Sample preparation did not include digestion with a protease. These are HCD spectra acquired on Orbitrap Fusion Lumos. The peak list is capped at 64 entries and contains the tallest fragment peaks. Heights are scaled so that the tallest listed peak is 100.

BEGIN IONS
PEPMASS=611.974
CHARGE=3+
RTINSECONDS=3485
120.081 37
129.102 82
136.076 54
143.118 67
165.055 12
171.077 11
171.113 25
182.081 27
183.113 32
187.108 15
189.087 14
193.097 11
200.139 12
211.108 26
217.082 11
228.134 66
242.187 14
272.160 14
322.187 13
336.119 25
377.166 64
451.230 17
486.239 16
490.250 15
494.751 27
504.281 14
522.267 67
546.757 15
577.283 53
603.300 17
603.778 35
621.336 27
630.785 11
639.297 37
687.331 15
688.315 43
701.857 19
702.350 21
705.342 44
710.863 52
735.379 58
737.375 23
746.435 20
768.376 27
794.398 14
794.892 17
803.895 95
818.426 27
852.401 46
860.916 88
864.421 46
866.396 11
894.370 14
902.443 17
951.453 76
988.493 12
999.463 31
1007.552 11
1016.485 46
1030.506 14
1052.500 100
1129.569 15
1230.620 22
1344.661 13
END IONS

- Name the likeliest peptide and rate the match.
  {"LNADQRNGFIQSLKDD": "99%"}

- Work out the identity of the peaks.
  377.166 [y3]; 189.087 [y3(2+)]; 490.250 [y4]; 577.283 [y5]; 705.342 [y6]; 818.426 [y7]; 710.863 [y12(2+)]; 768.376 [y13(2+)]; 803.895 [y14(2+)]; 860.916 [y15(2+)]; 228.134 [b2]; 1016.485 [b9]; 1129.569 [b10]; 1344.661 [b12]; 687.331 [y6-H2O]; 688.315 [y6-NH3]; 701.857 [y12-H2O(2+)]; 702.350 [y12-NH3(2+)]; 794.892 [y14-H2O(2+)]; 211.108 [b2-NH3]; 852.401 [b8-NH3]; 999.463 [b9-NH3]; 200.139 [a2]; 988.493 [a9]; 242.187 [internal-LK]; 120.081 [imm F]
Likely co-fragmented peptide: GITSENVAERF (2+, m/z 611.81): 171.113 [b2]; 272.160 [b3]; 322.187 [y2]; 451.230 [y3]; 522.267 [y4]; 621.336 [y5]; 735.379 [y6]; 864.421 [y7]; 951.453 [y8]; 1052.500 [y9]